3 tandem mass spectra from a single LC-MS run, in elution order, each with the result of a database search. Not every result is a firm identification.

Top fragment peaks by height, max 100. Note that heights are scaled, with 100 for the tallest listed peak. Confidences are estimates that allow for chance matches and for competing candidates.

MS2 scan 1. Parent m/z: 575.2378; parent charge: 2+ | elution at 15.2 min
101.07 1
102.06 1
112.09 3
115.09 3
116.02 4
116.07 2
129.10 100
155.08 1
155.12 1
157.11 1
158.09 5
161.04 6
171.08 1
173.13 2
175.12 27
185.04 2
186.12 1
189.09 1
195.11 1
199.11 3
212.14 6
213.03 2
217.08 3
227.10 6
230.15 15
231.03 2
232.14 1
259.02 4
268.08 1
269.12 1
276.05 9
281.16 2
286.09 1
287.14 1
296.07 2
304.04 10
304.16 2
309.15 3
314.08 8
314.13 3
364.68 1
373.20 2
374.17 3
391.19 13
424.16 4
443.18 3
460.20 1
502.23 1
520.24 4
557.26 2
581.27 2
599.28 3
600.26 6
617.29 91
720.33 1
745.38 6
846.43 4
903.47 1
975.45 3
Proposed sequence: none found
Neutral mass: 1148.461 Da

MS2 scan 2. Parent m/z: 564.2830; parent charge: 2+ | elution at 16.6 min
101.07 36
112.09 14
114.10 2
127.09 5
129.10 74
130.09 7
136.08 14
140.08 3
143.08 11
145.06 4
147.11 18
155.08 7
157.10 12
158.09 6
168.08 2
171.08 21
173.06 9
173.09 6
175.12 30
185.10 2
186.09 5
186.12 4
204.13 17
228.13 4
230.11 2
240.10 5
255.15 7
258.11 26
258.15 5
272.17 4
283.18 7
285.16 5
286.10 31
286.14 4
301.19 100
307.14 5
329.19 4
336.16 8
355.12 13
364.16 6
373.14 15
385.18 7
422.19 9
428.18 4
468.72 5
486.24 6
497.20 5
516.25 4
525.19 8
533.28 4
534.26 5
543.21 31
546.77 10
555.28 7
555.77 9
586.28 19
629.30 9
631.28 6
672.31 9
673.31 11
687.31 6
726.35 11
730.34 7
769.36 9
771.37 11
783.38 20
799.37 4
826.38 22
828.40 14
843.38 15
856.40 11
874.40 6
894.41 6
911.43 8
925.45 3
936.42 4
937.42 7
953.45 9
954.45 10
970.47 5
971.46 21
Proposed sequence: unassigned
Neutral mass: 1126.551 Da

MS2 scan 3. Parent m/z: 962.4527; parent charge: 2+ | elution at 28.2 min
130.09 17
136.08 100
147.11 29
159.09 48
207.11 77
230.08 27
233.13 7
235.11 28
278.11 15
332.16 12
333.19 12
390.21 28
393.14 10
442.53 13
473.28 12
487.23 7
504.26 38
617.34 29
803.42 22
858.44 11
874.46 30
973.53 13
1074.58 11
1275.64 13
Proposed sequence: not identified
Neutral mass: 1922.891 Da

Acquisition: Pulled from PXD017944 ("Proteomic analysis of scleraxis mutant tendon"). The material is from Mus musculus. Plantaris tendon proteins extracted with 4 M guanidine-HCl; soluble fraction digested with trypsin on StrataClean resin after DTT reduction and iodoacetamide alkylation; nano LC-MS/MS on Ultimate 3000 coupled to Q Exactive. The sample: material: plantaris tendon; genotype: scleraxis mutant; treatment: mechanical overload; time: 14 days overload; extract: 4 M guanidine-HCl soluble fraction. Cleaved with trypsin. For these measurements the instrument was Q Exactive.